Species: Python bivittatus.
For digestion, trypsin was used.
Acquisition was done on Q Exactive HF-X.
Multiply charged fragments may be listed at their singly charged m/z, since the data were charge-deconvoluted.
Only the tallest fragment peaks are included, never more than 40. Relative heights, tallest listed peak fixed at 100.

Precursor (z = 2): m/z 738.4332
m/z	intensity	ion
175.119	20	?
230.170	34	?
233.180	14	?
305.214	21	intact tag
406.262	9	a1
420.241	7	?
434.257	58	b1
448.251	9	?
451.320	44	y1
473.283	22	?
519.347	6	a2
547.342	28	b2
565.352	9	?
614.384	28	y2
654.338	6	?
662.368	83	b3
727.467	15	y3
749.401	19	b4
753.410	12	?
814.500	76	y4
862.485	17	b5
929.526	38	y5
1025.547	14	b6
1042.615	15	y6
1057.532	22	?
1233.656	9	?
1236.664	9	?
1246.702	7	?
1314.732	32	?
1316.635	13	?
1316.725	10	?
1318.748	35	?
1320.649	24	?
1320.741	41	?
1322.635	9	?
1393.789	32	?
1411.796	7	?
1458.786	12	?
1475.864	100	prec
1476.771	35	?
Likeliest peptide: [TMTpro]-ELN[Deamidated]SLYK[TMTpro], probability 50%; else [TMTpro]-EIN[Deamidated]SLYK[TMTpro], probability 50%
I/L variants: identical fragment masses.
Precursor neutral mass: 1474.852 Da